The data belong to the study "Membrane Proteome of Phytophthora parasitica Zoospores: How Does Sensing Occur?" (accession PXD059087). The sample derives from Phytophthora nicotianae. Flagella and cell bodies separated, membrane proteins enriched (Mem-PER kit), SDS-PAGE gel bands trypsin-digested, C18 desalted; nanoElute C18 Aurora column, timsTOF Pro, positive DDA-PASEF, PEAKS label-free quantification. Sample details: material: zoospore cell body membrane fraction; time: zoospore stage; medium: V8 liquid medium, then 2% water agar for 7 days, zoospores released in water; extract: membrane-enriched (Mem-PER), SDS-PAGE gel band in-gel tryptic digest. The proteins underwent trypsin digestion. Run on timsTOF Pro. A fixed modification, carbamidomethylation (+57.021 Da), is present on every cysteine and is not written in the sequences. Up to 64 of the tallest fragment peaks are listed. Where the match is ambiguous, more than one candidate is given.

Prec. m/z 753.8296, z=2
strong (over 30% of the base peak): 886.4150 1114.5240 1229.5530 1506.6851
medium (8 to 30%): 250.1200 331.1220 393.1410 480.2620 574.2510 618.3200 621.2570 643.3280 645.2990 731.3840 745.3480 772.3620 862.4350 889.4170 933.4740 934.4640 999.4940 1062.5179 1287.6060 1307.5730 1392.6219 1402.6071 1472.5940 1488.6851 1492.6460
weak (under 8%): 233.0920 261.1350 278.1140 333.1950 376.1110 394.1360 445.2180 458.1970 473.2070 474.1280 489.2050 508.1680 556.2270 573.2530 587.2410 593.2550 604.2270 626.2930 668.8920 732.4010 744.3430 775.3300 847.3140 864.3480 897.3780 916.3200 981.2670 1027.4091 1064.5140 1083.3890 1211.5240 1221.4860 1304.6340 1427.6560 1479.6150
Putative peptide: NYDDINEYFWK
Estimated probability: 99%
Modifications: none
Precursor mass error: -1.1 ppm
Explained intensity: 44%
Bond coverage: 9 of 10
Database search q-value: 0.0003
Observed mass: 1505.645 Da
Residues whose order the peaks leave open: W10-K11
Ions assigned: a2 at 250.1200, b2 at 278.1140, y2 at 333.1950, b3-NH3 at 376.1110, b3 at 393.1410, y3 at 480.2620, b4 at 508.1680, a5 at 593.2550, b5-NH3 at 604.2270, b5 at 621.2570, y4-NH3 at 626.2930, y4 at 643.3280, y5 at 772.3620, b7-NH3 at 847.3140, b7 at 864.3480, y6 at 886.4150, y7 at 999.4940, b8 at 1027.4091, y8 at 1114.5240, y9-H2O at 1211.5240, y9 at 1229.5530, y10 at 1392.6219